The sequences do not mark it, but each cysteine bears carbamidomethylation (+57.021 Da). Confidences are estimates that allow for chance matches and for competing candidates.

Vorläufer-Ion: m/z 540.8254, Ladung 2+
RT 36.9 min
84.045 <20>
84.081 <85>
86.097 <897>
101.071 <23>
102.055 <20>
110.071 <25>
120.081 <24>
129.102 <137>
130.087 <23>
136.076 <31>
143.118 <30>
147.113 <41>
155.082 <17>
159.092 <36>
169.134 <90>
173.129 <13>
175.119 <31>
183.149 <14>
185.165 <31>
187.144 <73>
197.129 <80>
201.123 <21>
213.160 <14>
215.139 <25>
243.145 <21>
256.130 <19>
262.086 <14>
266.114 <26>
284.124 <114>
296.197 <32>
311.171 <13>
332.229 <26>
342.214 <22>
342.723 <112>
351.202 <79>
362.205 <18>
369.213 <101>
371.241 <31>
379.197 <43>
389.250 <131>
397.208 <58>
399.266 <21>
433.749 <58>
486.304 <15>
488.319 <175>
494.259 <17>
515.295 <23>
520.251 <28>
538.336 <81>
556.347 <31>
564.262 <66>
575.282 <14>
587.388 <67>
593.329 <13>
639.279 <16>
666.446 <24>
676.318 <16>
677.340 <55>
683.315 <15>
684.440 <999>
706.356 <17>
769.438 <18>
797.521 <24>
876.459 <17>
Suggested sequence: [Gln->pyro-Glu]-QATLPVVGGKK [0.99]
Molecular formula: C49H85N13O14
Calculated monoisotopic mass: 1079.6339 Da
Precursor error: +2.2 ppm
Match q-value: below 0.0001
Source protein: Proline--tRNA ligase (SMACR_01158, A0A8S8ZFQ8)
Position in protein: 32-42
Protein's organism: Sordaria macrospora
Order not shown by the fragments: Q1-T3, G9-K10
Fragment ions:
* 147.113 = y1
* 332.229 = y3
* 389.250 = y4
* 488.319 = y5
* 587.388 = y6
* 684.440 = y7
* 342.723 = y7^2+
* 797.521 = y8
* 399.266 = y8^2+
* 284.124 = b3
* 397.208 = b4
* 494.259 = b5
* 593.329 = b6
* 129.102 = y1-H2O
* 130.087 = y1-NH3
* 371.241 = y4-H2O
* 266.114 = b3-H2O
* 379.197 = b4-H2O
* 84.045 = a1
* 155.082 = a2
* 256.130 = a3
* 369.213 = a4
* 169.134 = PV-CO internal
* 187.144 = TL-CO internal
* 197.129 = PV internal
* 215.139 = TL internal
* 243.145 = GGK internal
* 296.197 = PVV internal
* 342.214 = VGGK internal
* 538.336 = PVVGGK internal
* 84.081 = imm K-NH3
* 86.097 = imm L/I
* 101.071 = imm Q

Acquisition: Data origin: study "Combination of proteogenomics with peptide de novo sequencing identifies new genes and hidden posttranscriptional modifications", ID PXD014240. The sample was taken from Sordaria macrospora. Sample details: strain: R19027 (wild type); genotype: wild type; genome: PRJNA391581; material: mycelium; time: 7 days; medium: BMM liquid medium; method: trypsin digestion, pH 8. Protease: trypsin.